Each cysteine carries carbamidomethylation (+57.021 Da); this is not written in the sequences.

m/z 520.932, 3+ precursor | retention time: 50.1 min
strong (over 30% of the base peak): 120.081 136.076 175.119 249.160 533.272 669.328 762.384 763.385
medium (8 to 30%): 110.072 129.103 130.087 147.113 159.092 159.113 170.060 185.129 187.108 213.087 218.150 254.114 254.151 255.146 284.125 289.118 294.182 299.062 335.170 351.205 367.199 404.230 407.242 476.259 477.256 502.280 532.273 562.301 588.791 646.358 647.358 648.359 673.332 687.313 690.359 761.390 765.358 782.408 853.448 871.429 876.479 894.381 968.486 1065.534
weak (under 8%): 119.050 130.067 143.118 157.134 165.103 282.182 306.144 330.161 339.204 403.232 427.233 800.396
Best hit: YAEHSVLAQGTWAK 0.99
PTMs: none | Calculated mass: 1559.7732 Da | Share of listed intensity explained: 30% | Backbone bonds with an ion: 7 of 13 | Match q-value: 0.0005 | Taxon: Segatella baroniae | Precursor neutral mass: 1559.774 Da
Peak labels: y1 +K at 147.11, y2 +A at 218.15, y3 +W at 404.23, y5 +GT at 562.30, y6 +Q at 690.36, y7 +A at 761.39, b6 at 687.31, b7 +L at 800.40, b8 +A at 871.43, y1-H2O at 129.10, y1-NH3 at 130.09, y6-NH3 at 673.33, immonium H at 110.07, immonium Y at 136.08, immonium W at 159.09

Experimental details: Species sampled: Segatella baroniae B14. Experimental condition: strain: B14; material: cells; medium: M2-B. Digested with trypsin. Acquired on Q Exactive HF with HCD.